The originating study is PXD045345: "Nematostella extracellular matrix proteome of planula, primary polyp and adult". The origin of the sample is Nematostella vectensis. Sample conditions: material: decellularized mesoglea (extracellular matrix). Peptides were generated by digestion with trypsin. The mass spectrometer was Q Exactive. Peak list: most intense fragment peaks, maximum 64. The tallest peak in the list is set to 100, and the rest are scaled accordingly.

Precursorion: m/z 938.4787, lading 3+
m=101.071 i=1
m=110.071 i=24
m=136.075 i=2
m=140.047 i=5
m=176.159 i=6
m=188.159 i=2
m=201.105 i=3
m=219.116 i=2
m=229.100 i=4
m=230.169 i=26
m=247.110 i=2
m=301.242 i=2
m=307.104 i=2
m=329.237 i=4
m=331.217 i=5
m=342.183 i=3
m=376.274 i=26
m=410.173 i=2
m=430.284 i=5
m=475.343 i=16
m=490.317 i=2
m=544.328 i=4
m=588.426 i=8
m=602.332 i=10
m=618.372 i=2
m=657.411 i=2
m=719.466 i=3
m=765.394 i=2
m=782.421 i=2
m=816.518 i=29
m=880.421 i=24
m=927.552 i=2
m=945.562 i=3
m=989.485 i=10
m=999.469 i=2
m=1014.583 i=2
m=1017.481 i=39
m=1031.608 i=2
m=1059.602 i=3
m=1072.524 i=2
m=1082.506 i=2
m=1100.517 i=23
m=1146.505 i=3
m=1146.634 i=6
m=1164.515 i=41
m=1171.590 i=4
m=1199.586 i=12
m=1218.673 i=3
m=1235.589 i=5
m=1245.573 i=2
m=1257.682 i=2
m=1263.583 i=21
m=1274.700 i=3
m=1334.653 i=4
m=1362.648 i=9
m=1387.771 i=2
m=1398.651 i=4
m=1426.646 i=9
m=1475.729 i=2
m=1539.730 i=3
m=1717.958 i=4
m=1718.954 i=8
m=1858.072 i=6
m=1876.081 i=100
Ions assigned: 1164.515 -> b8, 1017.481 -> b7, 816.518 -> y5, 376.274 -> y1, 230.169 -> whole tag, 110.071 -> H immonium, 880.421 -> b6, 1100.517 -> b8-CH4SO, 1263.583 -> b9, 475.343 -> y2, 1199.586 -> b9-CH4SO, 989.485 -> a7, 602.332 -> b4, 1362.648 -> b10-CH4SO, 1426.646 -> b10, 588.426 -> y3, 1146.634 -> y8, 1235.589 -> a9, 430.284 -> b2, 1398.651 -> a10, 229.100 -> internal-PM, 329.237 -> b1, 1146.505 -> b8-H2O, 945.562 -> y6, 1059.602 -> y7, 342.183 -> internal-PMI, 719.466 -> y4, 201.105 -> internal-PM-CO, 1274.700 -> y9, 1539.730 -> b11, 136.075 -> Y immonium, 1475.729 -> b11-CH4SO, 927.552 -> y6-H2O, 1245.573 -> b9-H2O, 1387.771 -> y10, 301.242 -> a1, 219.116 -> internal-M[+15.9949]V-CO, 765.394 -> b5, 247.110 -> internal-M[+15.9949]V, 410.173 -> internal-M[+15.9949]VY, 101.071 -> Q immonium
Top hit: [+229.1629]-VTGDYDHM[+15.9949]VYLQSNEPMIVK[+229.1629], probability 0.99
Precursor error: -1.4 ppm
Backbone bonds with an ion: 18 of 19
Source protein: Uncharacterized protein (NEMVEDRAFT_v1g370, A7SXE4)
Precursor neutral mass: 2812.414 Da
Order not fixed by the main ion series: G3-D4